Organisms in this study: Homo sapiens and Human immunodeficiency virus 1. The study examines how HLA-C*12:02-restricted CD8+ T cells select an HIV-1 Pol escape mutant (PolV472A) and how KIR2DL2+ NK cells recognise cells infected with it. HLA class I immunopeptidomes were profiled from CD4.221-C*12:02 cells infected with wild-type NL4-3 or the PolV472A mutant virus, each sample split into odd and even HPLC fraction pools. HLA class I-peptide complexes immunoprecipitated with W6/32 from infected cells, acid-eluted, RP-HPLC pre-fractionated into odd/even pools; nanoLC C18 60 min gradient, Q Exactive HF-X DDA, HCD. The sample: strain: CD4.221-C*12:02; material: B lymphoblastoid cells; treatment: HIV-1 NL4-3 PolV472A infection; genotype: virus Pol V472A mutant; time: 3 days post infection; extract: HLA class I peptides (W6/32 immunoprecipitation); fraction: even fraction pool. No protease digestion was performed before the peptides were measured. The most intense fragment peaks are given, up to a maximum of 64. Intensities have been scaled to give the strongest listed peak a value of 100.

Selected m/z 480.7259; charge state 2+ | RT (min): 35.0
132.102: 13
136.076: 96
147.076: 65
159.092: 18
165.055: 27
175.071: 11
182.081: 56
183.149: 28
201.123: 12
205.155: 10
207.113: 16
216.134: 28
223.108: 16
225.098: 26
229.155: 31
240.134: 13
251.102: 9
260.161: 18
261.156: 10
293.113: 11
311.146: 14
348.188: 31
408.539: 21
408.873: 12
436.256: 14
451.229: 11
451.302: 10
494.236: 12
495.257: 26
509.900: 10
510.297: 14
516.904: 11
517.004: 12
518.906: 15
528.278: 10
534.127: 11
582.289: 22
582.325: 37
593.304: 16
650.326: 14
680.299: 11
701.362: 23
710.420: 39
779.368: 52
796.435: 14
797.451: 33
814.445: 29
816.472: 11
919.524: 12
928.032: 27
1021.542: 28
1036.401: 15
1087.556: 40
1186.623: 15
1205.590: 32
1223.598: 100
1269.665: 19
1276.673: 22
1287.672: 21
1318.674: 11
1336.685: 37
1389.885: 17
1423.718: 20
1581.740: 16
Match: VAAHDVGEY (very high)
Organism: Homo sapiens; Measured neutral mass: 959.437 Da; Stretches of unproven order: V1-D5
Peak identities:
136.08 → imm. Y
182.08 → y1
779.37 → b8
593.30 → b6
650.33 → b7
494.24 → b5
293.11 → y2-H2O